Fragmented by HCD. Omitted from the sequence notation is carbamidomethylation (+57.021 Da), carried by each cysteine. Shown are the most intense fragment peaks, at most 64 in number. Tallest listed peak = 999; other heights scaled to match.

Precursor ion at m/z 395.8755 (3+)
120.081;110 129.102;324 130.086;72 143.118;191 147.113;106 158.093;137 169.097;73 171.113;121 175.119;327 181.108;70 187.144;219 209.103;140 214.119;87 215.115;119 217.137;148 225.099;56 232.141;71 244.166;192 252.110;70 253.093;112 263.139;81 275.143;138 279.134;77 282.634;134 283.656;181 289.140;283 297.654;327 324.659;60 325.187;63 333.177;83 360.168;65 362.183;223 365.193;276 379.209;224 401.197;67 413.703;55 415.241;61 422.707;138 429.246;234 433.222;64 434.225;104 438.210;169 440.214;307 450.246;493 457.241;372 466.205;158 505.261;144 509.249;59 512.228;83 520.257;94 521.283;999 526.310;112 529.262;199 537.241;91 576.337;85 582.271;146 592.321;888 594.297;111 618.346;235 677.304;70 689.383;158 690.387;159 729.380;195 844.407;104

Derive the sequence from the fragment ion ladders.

The precursor at m/z 395.8755, charge 3+, has a neutral mass of 1184.605 Da.

The y-ion series, read from the C-terminus, with a start of 19.018 (water plus a proton):
y1 175.119: +156.101 = R
y2 232.141: +57.022 = G
y3 379.209: +147.068 = F
y4 450.246: +71.037 = A
y5 521.283: +71.037 = A
y6 592.321: +71.038 = A
y7 729.380: +137.059 = H
y8 844.407: +115.027 = D
Last y ion to MH+: 341.20 = an unresolved gap

Reading from the N-terminal end, the b series starts at a proton (1.007):
b(n) 457.241: +456.234 = an unresolved gap
b(n) 594.297: +137.056 = H

The steps fix <341.20>DHAAAFGR, where a mass stands for residues that they leave open.

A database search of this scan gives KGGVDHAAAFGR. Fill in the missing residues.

341.20 Da is KGGV, whose residues add up to 341.206.
Its calculated mass is 1184.605 Da, and the precursor gives 1184.605.

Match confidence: 99%
Matched peaks:
175.119: y1
232.141: y2
379.209: y3
450.246: y4
521.283: y5
592.321: y6
729.380: y7
365.193: y7²⁺
844.407: y8
422.707: y8²⁺
529.262: y11²⁺
457.241: b5
594.297: b6
297.654: b6²⁺
158.093: y1-NH3
215.115: y2-NH3
362.183: y3-NH3
433.222: y4-NH3
413.703: y8-H2O²⁺
520.257: y11-H2O²⁺
169.097: b2-NH3
325.187: b4-NH3
440.214: b5-NH3
289.140: b6-NH3²⁺
324.659: b7-NH3²⁺
429.246: a5
181.108: internal-HA-CO
209.103: internal-HA
214.119: internal-GGV
225.099: internal-DH-CO
253.093: internal-DH
120.081: imm(F)